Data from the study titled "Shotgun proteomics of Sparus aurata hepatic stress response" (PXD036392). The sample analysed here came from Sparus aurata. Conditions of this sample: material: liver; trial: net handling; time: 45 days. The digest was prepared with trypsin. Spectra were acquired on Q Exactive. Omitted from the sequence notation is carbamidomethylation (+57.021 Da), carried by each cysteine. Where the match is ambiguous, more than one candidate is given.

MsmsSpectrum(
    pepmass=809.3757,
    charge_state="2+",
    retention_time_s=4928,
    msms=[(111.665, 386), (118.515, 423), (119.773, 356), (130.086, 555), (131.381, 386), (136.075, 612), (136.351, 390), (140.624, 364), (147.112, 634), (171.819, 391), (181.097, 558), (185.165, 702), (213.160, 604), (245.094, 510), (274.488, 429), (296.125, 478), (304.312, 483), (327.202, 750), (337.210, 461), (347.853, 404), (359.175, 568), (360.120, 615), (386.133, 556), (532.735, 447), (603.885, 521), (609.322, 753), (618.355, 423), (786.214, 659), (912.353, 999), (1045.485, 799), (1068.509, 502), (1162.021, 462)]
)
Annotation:
mz,ion
147.112,y1
609.322,y5
245.094,b2
360.120,b3
130.086,y1-NH3
181.097,b2-CH4SO
296.125,b3-CH4SO
136.075,immonium Y
Possible sequences: {"M[Oxidation]PDYQTSAVDAYLK": "90%"}
Mods: oxidation on M1 | Molecular formula: C71H108N16O25S | Precursor mass error: -1.5 ppm | Intensity explained: 27% | Cleavages seen: 4 of 13 | Precursor neutral mass: 1616.737 Da | Residues the ladder does not order: M1-P2, Y4-V9, D10-L13